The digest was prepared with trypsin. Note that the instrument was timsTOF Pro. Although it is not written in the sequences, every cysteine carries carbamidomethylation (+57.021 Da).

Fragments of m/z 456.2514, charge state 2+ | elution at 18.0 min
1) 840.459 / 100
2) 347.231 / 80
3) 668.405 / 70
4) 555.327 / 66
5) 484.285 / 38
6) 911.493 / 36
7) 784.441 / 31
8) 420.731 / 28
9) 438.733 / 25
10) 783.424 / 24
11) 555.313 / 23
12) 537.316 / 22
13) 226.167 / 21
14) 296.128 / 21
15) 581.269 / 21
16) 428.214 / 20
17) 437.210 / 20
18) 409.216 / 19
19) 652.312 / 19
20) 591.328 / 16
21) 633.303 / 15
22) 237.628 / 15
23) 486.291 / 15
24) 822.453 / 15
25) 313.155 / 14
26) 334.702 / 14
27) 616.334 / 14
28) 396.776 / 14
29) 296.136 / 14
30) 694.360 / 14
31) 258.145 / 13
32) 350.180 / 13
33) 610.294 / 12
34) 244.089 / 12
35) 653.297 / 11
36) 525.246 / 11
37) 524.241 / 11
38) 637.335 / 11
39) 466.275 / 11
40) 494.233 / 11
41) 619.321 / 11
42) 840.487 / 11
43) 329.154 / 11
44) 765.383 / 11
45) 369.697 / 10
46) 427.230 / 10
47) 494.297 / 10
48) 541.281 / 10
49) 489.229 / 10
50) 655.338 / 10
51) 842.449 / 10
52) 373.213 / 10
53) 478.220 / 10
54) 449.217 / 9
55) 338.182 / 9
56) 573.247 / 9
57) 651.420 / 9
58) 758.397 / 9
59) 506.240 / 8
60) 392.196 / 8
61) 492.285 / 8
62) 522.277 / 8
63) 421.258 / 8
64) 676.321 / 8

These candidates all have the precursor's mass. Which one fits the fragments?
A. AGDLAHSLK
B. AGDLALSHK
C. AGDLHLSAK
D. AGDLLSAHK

Choice A, AGDLAHSLK.

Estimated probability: 0.99
What each peak is:
347.231	y3+
484.285	y4+
555.327	y5+
668.405	y6+
334.702	y6++
783.424	y7+
840.459	y8+
420.731	y8++
244.089	b3+
428.214	b5+
652.312	b7+
765.383	b8+
466.275	y4-H2O+
537.316	y5-H2O+
822.453	y8-H2O+
911.493	parent+
296.136	internal AHS
338.182	internal HSL
409.216	internal LAHS
437.210	internal DLAH